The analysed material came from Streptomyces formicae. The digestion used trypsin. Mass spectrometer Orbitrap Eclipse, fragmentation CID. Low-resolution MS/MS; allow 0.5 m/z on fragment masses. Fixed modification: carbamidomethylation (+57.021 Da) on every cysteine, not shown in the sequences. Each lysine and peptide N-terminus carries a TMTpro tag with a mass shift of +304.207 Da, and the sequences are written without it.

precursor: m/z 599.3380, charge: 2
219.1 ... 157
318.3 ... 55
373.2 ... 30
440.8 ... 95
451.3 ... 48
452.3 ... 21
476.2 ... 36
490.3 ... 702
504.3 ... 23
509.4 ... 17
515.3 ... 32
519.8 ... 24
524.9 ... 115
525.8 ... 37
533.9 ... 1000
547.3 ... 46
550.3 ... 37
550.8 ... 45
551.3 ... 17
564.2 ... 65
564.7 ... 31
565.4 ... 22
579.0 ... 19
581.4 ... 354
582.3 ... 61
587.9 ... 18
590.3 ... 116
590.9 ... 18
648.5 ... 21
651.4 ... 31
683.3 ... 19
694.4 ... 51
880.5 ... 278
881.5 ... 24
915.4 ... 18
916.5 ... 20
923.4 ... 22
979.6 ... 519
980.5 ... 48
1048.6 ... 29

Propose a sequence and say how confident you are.
1. ELFGEVSL: probable, 95%

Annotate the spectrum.
ion	m/z
y2	219.1
y3	318.3
y5	504.3
b2	547.3
parent-H2O++	590.3
y6	651.4
b3	694.4
b5	880.5
b5 isotope	881.5
b6	979.6
b6 isotope	980.5
b7-H2O	1048.6

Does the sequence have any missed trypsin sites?
Zero.

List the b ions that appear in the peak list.
b2, b3, b5 and b6.

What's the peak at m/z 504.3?
The peak at m/z 504.3 is y5: the last 5 residues (GEVSL), charge 1+.